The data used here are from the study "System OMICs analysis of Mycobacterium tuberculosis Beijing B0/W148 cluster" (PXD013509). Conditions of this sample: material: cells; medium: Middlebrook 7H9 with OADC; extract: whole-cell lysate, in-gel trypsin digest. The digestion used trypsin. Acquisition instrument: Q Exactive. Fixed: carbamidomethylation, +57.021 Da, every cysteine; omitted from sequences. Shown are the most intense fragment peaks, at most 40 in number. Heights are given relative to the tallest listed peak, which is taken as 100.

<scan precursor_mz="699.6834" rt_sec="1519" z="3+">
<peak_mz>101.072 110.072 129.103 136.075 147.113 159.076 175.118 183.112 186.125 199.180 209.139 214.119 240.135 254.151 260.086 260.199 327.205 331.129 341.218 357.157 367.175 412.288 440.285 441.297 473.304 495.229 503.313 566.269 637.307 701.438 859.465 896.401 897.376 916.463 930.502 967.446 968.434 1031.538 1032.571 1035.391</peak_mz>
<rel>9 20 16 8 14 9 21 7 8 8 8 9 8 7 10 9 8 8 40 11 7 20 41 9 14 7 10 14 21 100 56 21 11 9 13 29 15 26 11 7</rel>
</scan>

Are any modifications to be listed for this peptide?
No, none.

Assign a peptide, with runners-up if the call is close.
1) GAHTGAAASGDAVTAPMQGTVVK (confidence 0.99)

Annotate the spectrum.
859.465 [y8] | 967.446 [b22-NH3(2+)] | 1031.538 [y10] | 637.307 [b8] | 896.401 [b11] | 110.072 [imm(H)] | 129.103 [y1-H2O] | 566.269 [b7] | 147.113 [y1] | 930.502 [y9] | 357.157 [int. PMQ] | 260.086 [int. SGD] | 503.313 [y5] | 214.119 [int. AAA] | 101.072 [a2] | 916.463 [y20(2+)] | 367.175 [b4] | 495.229 [b6]

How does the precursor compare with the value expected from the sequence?
Calculation gives m/z 699.6846, hence an error of -1.8 ppm.

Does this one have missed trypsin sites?
Missed sites: 0.

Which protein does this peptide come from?
Biotin-dependent acyl-coenzyme A carboxylase alpha3 subunit (accA3, P96890), residues 522 to 544.

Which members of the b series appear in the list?
b4, b6, b7, b8 and b11.